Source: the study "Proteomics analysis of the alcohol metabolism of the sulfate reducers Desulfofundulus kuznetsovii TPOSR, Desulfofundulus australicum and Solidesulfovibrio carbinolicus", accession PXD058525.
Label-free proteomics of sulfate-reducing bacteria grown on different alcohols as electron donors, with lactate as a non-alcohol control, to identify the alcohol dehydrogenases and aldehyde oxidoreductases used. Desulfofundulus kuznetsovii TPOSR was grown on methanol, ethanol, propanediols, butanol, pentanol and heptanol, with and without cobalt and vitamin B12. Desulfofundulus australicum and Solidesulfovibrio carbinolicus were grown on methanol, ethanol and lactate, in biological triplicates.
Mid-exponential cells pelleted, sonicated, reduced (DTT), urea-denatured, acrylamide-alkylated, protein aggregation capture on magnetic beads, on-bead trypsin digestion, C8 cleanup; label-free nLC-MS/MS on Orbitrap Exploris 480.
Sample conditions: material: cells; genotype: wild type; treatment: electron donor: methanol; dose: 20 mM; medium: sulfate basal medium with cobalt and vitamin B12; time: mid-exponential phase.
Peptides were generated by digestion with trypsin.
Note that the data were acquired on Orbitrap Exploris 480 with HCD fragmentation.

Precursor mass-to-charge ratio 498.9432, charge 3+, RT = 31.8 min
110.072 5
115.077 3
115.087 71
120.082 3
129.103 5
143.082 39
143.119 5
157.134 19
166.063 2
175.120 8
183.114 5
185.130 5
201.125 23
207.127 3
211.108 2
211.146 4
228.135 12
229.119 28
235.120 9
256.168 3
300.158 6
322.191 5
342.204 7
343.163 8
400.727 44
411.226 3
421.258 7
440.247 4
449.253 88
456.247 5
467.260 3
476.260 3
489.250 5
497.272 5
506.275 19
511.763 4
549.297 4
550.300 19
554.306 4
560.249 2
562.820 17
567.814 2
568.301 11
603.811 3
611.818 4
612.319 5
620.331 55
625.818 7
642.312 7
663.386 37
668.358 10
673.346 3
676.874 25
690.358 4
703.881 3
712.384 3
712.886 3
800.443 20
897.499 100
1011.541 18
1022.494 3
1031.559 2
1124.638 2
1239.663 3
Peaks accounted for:
897.50 → y7+
449.25 → y7++
115.09 → a2+
620.33 → y10++
400.73 → y6++
143.08 → b2+
663.39 → y5+
229.12 → int LD
676.87 → y11++
201.13 → int LD-CO
800.44 → y6+
550.30 → y4+
506.28 → y8++
157.13 → int AL-CO
1011.54 → y8+
562.82 → y9++
228.14 → int LN
668.36 → y11-NH3++
235.12 → int PH
175.12 → y1+
343.16 → int DLN
421.26 → y3+
342.20 → int LDL
300.16 → int ALD
322.19 → y2+
497.27 → y8-H2O++
110.07 → H immonium
185.13 → int AL
612.32 → y10-NH3++ isotope
456.25 → int LDLN
611.82 → y10-NH3++
440.25 → y7-H2O++
554.31 → y9-NH3++
120.08 → F immonium
207.13 → int PH-CO
703.88 → y12-NH3++
256.17 → b3+
1239.66 → y10+
1124.64 → y9+
Shortlist: {"AALDLNPHLEVFR": "99%"}
PTMs: none
Molecular formula: C68H107N19O19
Share of listed intensity explained: 88%
Backbone bonds with an ion: 11 of 12
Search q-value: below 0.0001
Protein: Chaperone protein HtpG (htpG, A0A4P6HHB8)
Protein positions: 438-450
Precursor neutral mass: 1493.808 Da